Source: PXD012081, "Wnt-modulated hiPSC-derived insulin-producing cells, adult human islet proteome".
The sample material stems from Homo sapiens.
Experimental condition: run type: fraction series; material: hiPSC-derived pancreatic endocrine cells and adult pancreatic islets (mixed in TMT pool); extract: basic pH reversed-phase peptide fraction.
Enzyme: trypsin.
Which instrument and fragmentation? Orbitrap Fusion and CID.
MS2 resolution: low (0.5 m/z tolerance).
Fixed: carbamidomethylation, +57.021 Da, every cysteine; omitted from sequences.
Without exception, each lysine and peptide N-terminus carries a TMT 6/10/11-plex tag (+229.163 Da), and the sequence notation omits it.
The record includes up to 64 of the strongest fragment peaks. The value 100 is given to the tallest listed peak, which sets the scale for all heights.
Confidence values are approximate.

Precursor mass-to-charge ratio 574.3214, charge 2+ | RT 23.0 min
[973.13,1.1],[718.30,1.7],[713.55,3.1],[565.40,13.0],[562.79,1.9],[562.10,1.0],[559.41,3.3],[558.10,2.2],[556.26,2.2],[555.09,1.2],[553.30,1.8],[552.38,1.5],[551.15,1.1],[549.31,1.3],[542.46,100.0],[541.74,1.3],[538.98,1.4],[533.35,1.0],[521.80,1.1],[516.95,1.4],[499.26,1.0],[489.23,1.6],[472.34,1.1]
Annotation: p-H2O^2+ (565.40)
Best hit: LEM(+15.99)VPASR
Estimated probability: 90%
Precursor mass error: +1.1 ppm
Explained intensity: 9%
Backbone bonds with an ion: 0 of 7
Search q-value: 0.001
Precursor neutral mass: 1146.628 Da
Order not fixed by the main ion series: L1-R8